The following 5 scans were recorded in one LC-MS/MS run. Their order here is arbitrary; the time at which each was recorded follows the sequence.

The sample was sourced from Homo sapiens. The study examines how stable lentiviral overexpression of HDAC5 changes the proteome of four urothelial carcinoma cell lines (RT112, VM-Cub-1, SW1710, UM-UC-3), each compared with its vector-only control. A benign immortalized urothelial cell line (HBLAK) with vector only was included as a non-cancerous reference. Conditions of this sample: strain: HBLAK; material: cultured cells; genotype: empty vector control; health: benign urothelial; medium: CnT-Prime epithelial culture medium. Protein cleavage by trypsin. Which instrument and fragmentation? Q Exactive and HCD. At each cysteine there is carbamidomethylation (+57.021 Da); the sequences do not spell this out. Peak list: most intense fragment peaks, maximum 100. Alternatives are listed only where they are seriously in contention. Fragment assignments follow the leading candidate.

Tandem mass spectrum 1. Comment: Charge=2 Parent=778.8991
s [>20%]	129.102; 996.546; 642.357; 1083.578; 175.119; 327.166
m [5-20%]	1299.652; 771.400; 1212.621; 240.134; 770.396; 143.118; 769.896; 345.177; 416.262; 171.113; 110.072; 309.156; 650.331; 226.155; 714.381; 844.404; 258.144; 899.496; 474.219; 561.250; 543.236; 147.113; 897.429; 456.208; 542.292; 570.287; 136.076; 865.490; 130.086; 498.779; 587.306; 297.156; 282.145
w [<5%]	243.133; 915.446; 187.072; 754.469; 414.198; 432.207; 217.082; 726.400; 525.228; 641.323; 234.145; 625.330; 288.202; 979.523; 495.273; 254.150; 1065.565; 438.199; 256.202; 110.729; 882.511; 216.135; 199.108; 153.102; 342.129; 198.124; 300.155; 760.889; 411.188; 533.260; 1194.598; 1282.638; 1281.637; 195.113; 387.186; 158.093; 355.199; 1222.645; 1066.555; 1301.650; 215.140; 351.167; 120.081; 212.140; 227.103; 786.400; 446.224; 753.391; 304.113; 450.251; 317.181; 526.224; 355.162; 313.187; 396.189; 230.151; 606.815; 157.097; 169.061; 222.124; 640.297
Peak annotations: 158.093 = y1-NH3, 175.119 = y1, 198.124 = int(KS-H2O), 199.108 = int(EP-CO), 216.135 = int(KS), 217.082 = int(SE), 226.155 = int(PK), 227.103 = int(EP), 230.151 = a2, 240.134 = b2-H2O, 258.144 = b2, 288.202 = y2, 304.113 = int(SES), 313.187 = int(SPK), 317.181 = a3, 327.166 = b3-H2O, 345.177 = b3, 355.162 = int(PEQ), 355.199 = int(PKE), 416.262 = y3, 432.207 = int(KSES), 446.224 = a4, 450.251 = y7++, 456.208 = b4-H2O, 474.219 = b4, 498.779 = y8++, 533.260 = a5, 542.292 = y9++, 543.236 = b5-H2O, 561.250 = b5, 606.815 = y10++, 625.330 = y5-NH3, 640.297 = b6-H2O, 641.323 = y11-H2O++, 642.357 = y5, 650.331 = y11++, 714.381 = y12++, 753.391 = y6-H2O, 769.896 = precursor-H2O++, 770.396 = precursor-H2O++ iso1, 771.400 = y6, 786.400 = b7, 897.429 = b8-H2O, 899.496 = y7, 915.446 = b8, 979.523 = y8-NH3, 996.546 = y8, 1065.565 = y9-H2O, 1066.555 = y9-NH3, 1083.578 = y9, 1212.621 = y10, 1281.637 = y11-H2O, 1282.638 = y11-NH3, 1299.652 = y11
Ranking:
1. [+42.0106]-SKSESPKEPEQLR (confidence 0.99)
RT (min): 18.9

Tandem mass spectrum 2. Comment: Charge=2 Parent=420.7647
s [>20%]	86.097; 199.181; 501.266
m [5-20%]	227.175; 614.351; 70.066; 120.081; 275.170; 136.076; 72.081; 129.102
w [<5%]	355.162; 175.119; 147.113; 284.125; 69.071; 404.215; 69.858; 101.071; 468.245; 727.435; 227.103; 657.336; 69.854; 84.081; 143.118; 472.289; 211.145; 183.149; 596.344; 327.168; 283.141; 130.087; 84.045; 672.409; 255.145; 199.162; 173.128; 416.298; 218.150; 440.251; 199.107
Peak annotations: 70.066 = Imm-P, 84.045 = Imm-E-H2O, 84.081 = Imm-K-NH3, 86.097 = Imm-L/I, 129.102 = y1-H2O, 130.087 = y1-NH3, 147.113 = y1, 183.149 = int(LP-CO), 199.107 = int(PE-CO), 199.181 = a2, 211.145 = int(LP), 218.150 = y2, 227.103 = int(PE), 227.175 = b2, 275.170 = y3, 284.125 = int(PEG), 355.162 = int(PEGA), 404.215 = y4, 501.266 = y5, 596.344 = y6-H2O, 614.351 = y6, 727.435 = y7
Ranking:
1. IILPEGAK (confidence 0.99)
RT (min): 24.6

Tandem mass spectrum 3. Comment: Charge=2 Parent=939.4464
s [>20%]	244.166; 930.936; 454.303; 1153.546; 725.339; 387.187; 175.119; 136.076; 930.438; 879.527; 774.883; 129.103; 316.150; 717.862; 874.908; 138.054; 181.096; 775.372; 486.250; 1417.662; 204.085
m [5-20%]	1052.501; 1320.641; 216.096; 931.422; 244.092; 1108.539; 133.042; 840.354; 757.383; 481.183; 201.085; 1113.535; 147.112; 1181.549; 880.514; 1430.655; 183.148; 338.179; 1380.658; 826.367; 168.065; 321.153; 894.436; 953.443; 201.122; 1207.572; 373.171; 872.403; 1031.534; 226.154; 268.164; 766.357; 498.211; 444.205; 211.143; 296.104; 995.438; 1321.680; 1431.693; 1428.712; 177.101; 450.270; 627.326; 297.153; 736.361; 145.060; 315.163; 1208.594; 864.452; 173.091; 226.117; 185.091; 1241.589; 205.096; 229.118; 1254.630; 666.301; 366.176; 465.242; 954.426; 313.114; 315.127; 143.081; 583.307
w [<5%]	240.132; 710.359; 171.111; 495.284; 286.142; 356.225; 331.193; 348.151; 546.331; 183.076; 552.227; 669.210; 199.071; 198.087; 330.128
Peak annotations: 133.042 = Imm-C(cam), 136.076 = Imm-Y, 173.091 = a2, 175.119 = y1, 183.076 = b2-H2O, 201.085 = b2, 201.122 = int(EV-CO), 216.096 = int(EN-CO), 229.118 = int(EV), 244.092 = int(EN), 315.127 = int(AEN), 321.153 = y2-NH3, 330.128 = b3, 338.179 = y2, 481.183 = y3-NH3, 498.211 = y3, 717.862 = y11++, 725.339 = y5, 766.357 = y12-NH3++, 774.883 = y12++, 826.367 = b7, 840.354 = y6, 874.908 = y14++, 930.438 = precursor-H2O++, 930.936 = precursor-NH3++, 953.443 = y7, 1052.501 = y8, 1153.546 = b10, 1181.549 = y9, 1320.641 = y10-NH3, 1380.658 = b12, 1417.662 = y11-NH3
Ranking:
1. EAENPREVLDQVCYR (confidence 0.99)
RT (min): 40.9

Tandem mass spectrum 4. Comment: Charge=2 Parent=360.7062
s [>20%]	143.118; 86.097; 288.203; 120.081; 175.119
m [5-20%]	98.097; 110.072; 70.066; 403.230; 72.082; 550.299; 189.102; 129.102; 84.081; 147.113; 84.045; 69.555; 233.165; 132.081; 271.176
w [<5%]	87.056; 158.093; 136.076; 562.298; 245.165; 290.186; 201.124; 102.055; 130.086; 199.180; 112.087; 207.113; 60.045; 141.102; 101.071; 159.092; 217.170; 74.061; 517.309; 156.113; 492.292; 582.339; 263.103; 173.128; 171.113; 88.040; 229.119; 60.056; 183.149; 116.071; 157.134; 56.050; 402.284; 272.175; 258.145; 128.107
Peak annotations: 84.045 = Imm-Q-NH3, 84.081 = Imm-K-NH3, 86.097 = Imm-L/I, 101.071 = Imm-Q, 120.081 = Imm-F, 129.102 = y1-H2O, 130.086 = y1-NH3, 143.118 = a2, 147.113 = y1, 171.113 = b2, 201.124 = y2-NH3, 258.145 = y3-NH3, 290.186 = a3, 403.230 = y4, 550.299 = y5
Ranking:
1. GIFQGAK (confidence 0.85)
RT (min): 41.0

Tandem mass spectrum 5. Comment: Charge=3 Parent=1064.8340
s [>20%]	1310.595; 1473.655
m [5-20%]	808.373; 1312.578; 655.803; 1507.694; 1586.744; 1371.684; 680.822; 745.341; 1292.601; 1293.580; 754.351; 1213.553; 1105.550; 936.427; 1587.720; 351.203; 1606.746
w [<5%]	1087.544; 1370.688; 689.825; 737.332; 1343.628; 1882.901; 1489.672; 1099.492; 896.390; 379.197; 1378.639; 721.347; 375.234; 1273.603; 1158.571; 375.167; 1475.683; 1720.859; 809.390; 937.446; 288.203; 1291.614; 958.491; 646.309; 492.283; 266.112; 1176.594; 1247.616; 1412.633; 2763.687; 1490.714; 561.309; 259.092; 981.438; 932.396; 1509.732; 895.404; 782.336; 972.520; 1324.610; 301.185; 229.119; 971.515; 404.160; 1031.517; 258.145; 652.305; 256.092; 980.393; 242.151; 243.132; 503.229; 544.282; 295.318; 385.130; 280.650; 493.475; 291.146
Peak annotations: 229.119 = int(EV), 266.112 = b3-H2O, 288.203 = y2, 375.167 = int(YPN), 375.234 = y3, 379.197 = b4-H2O, 492.283 = b5-H2O, 544.282 = y4-NH3, 561.309 = y4, 646.309 = b12++, 655.803 = y10++, 680.822 = b13-H2O++, 689.825 = b13++, 721.347 = y5, 737.332 = y11++, 745.341 = b14-H2O++, 754.351 = b14++, 808.373 = y6, 936.427 = y7, 958.491 = b9-H2O, 1087.544 = b10-H2O, 1099.492 = y8, 1105.550 = b10, 1158.571 = b11-H2O, 1176.594 = b11, 1213.553 = y9, 1273.603 = b12-H2O, 1291.614 = b12, 1292.601 = y10-H2O, 1293.580 = y10-NH3, 1310.595 = y10, 1378.639 = b13, 1473.655 = y11, 1489.672 = b14-H2O, 1507.694 = b14, 1586.744 = y12, 1606.746 = b15, 1882.901 = b17
Ranking:
1. EGPIIIHTDEADSEVLYPNYQSCWSLR (confidence 0.99)
RT (min): 97.0